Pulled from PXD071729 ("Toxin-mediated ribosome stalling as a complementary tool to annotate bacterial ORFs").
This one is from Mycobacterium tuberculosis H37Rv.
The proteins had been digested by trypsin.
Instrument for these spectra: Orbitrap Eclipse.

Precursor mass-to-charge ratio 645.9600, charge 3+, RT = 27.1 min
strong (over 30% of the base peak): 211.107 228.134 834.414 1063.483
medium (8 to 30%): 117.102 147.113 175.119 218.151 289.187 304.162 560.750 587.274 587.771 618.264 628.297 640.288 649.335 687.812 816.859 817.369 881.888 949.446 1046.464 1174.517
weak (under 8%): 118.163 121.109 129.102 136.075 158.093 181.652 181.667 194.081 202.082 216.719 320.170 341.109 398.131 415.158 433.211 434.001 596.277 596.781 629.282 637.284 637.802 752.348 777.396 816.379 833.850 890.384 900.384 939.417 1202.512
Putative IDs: {"RLTSAGDDAERSDEEER": "confident"}
Modifications: none
Elemental formula: C74H122N26O35
Monoisotopic mass: 1934.8566 Da
Share of listed intensity explained: 19%
Observed mass: 1934.858 Da
Fragment ions: 175.119: y1, 304.162: y2, 433.211: y3, 560.750: y9 2+, 618.264: y10 2+, 833.850: y15 2+, 890.384: y16 2+, 816.379: b8, 687.812: b13 2+, 752.348: b14 2+, 816.859: b15 2+, 158.093: y1-NH3, 881.888: y16-NH3 2+, 640.288: p-NH3 3+